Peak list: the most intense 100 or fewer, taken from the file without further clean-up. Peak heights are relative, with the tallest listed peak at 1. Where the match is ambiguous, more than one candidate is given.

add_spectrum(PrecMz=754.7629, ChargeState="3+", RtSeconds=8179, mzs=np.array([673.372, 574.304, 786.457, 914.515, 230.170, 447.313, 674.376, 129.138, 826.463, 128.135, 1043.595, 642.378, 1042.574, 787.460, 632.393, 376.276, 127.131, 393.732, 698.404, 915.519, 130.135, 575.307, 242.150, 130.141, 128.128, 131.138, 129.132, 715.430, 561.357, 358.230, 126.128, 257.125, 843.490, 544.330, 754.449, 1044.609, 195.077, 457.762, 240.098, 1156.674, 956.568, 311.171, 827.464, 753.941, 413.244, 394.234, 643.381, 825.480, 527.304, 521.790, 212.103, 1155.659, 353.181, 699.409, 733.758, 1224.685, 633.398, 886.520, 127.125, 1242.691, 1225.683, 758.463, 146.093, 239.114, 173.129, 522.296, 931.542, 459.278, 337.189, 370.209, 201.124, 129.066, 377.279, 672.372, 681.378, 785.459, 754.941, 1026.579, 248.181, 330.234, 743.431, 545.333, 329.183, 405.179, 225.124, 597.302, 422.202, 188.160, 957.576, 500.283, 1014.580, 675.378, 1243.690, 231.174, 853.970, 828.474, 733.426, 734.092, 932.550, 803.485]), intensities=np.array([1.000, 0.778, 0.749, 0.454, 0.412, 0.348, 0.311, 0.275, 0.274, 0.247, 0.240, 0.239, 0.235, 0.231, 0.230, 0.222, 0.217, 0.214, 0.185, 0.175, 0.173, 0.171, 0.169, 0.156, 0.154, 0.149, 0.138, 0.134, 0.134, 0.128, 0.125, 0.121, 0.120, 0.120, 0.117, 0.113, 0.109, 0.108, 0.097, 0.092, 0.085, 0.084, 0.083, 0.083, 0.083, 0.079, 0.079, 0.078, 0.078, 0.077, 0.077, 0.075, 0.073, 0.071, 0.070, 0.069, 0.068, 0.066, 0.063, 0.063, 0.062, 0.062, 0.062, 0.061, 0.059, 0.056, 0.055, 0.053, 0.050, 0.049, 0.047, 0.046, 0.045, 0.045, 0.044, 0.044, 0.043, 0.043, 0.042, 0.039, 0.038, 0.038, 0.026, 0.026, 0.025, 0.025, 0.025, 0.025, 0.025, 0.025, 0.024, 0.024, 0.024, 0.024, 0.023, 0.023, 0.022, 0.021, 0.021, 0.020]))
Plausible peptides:
1) [+229.1629]-QTDVLQQLSIQM[+15.9949]ANAK[+229.1629]: 0.90
Modifications: a TMT 6/10/11-plex tag on the N-terminus, oxidation on M12 and a TMT 6/10/11-plex tag on K16
Error: +9.4 ppm
Intensity explained: 72%
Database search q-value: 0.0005
Species: Homo sapiens
Neutral mass: 2261.267 Da
Fragment ions:
- 673.372: b4
- 574.304: b3
- 786.457: b5
- 914.515: b6
- 230.170: intact tag
- 447.313: y2
- 674.376: b4 iso1
- 129.138: reporter ion
- 128.135: reporter ion
- 1042.574: b7
- 787.460: b5 iso1
- 632.393: y4
- 376.276: y1
- 127.131: reporter ion
- 915.519: b6 iso1
- 130.135: reporter ion
- 575.307: b3 iso1
- 242.150: LQ internal
- 130.141: reporter ion
- 128.128: reporter ion
- 131.138: reporter ion
- 129.132: reporter ion
- 715.430: y5-CH4SO
- 561.357: y3
- 358.230: b1
- 126.128: reporter ion
- 257.125: QQ internal
- 843.490: y6-CH4SO
- 544.330: y3-NH3
- 956.568: y7-CH4SO
- 311.171: QLS-H2O internal
- 1155.659: b8
- 1224.685: b9-H2O
- 633.398: y4 iso1
- 886.520: a6
- 127.125: reporter ion
- 1242.691: b9
- 1225.683: b9-H2O iso1
- 758.463: a5
- 173.129: LS-CO internal
- 459.278: b2
- 370.209: LQQ internal
- 201.124: LS internal
- 377.279: y1 iso1
- 330.234: a1
- 545.333: y3-NH3 iso1
- 329.183: QLS internal
- 957.576: y7-CH4SO iso1
- 1014.580: a7
- 675.378: b4 iso2
- 1243.690: b9 iso1
- 231.174: intact tag iso1
- 733.426: precursor-CH4SO^3

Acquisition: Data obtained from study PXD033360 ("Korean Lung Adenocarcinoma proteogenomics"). Sample from Homo sapiens. The sample: material: lung tissue; clinical group: never-smoker lung adenocarcinoma without EGFR or ALK alteration; extract: tryptic peptides, high-pH reversed-phase fraction, global proteome; fraction: 10. The protein sample was treated with trypsin for digestion. Peptides were fragmented with HCD and the spectra were recorded on Q Exactive.